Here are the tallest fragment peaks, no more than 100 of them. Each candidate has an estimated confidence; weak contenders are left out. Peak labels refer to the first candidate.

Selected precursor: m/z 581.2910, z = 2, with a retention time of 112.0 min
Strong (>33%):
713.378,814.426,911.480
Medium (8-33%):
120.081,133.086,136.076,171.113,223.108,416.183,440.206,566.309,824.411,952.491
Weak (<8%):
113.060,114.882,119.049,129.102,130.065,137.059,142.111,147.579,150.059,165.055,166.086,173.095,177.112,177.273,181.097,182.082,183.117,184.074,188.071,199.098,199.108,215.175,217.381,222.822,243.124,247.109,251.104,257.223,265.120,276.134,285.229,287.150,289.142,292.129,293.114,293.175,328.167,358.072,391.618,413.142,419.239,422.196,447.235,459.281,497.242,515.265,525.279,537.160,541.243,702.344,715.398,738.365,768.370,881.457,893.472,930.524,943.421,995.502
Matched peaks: immonium F 120.081, immonium Y 136.076, y1 166.086, internal PT-CO 171.113, internal PT-H2O 181.097, internal PT 199.108, a2 223.108, b2 251.104, y3 419.239, y7-H2O^2 447.235, y4 566.309, y5 713.378, y6 814.426, y7-H2O 893.472, y7 911.480
Peptide: SYPTFFPRF, probability 0.99
Mods: none; Elemental formula: C59H76N12O13; Monoisotopic mass: 1160.5655 Da; Bonds covered: 6 of 8; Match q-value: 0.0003; Measured neutral mass: 1160.567 Da; Order not fixed by the main ion series: S1-Y2, P7-R8

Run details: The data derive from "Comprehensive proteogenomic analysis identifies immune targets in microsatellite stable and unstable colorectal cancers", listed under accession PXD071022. The sample was obtained from Homo sapiens. The sample: material: primary tumor tissue (colon); clinical group: mucinous adenocarcinoma; extract: HLA class I peptides (W6/32 immunoprecipitation). The peptides were measured without protease digestion. Source instrument: Orbitrap Ascend.